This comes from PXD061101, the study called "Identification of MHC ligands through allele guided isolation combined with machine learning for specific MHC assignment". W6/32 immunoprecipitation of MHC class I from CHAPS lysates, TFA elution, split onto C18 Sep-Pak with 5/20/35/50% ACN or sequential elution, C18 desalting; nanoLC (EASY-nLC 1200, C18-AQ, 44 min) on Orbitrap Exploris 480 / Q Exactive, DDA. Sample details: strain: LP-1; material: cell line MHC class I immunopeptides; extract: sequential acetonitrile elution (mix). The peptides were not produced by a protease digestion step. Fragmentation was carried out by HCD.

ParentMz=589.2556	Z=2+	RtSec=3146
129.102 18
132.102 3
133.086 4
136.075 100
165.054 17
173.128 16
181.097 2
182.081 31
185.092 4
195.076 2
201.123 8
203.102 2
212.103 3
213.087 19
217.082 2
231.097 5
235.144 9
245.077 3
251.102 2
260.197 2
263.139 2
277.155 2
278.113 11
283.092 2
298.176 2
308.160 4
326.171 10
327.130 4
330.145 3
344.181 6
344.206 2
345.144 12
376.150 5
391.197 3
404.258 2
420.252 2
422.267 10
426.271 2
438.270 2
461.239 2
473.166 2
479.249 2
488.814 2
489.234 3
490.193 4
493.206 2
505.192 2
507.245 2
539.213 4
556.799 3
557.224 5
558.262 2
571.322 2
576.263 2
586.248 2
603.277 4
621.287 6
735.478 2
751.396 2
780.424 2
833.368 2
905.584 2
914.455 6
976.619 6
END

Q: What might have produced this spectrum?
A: ETIYNPDYY - 99%

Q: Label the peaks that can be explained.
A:
- imm Y, 136.08
- y1+, 182.08
- b2-H2O+, 213.09
- y2+, 345.14
- YN internal, 278.11
- b3-H2O+, 326.17
- b5+, 621.29
- b3+, 344.18
- PDY internal, 376.15
- b2+, 231.10
- y4+, 557.22
- y4-H2O+, 539.21
- b5-H2O+, 603.28
- YNPD internal, 490.19
- NPD internal, 327.13
- NP internal, 212.10
- IYN internal, 391.20
- b4-H2O+, 489.23
- b4+, 507.25
- b7+, 833.37
- IY internal, 277.16
- a2+, 203.10
- a4+, 479.25

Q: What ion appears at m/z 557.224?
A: Peak at m/z 557.224, assigned y4+: the last 4 residues (PDYY), charge 1+.

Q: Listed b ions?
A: b2, b3, b4, b5 and b7.

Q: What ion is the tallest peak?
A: m/z 136.075 is assigned as imm Y, that is, the immonium ion of tyrosine.